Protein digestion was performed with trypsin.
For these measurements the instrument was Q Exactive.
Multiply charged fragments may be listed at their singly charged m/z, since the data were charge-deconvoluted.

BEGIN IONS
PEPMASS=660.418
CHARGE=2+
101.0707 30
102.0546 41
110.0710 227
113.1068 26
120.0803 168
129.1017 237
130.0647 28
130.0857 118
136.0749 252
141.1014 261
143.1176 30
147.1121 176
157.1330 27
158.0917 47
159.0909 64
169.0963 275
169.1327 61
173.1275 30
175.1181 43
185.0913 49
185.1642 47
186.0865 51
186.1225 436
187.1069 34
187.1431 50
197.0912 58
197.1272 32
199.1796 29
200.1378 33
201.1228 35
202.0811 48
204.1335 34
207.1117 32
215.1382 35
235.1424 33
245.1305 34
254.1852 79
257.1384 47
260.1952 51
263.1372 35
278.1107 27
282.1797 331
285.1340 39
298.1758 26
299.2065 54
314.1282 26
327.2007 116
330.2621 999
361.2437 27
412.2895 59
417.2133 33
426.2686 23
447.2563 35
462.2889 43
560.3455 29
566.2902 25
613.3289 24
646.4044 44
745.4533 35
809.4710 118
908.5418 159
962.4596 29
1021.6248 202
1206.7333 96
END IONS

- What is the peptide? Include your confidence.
  IK(cam)IVYALTTIK - 90%

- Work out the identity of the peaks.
  y1-H2O = 129.1017, y1-NH3 = 130.0857, Imm-Y = 136.0749, y1 = 147.1121, y2 = 260.1952, b2-NH3 = 282.1797, b2 = 299.2065, y3 = 361.2437, b3 = 412.2895, internal IVYA = 447.2563, y4 = 462.2889, y6 = 646.4044, b6 = 745.4533, y7 = 809.4710, y8 = 908.5418, y9 = 1021.6248, y10 = 1206.7333

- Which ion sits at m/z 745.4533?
  The ion b6 accounts for m/z 745.4533: the first 6 residues (IKIVYA), charge 1+.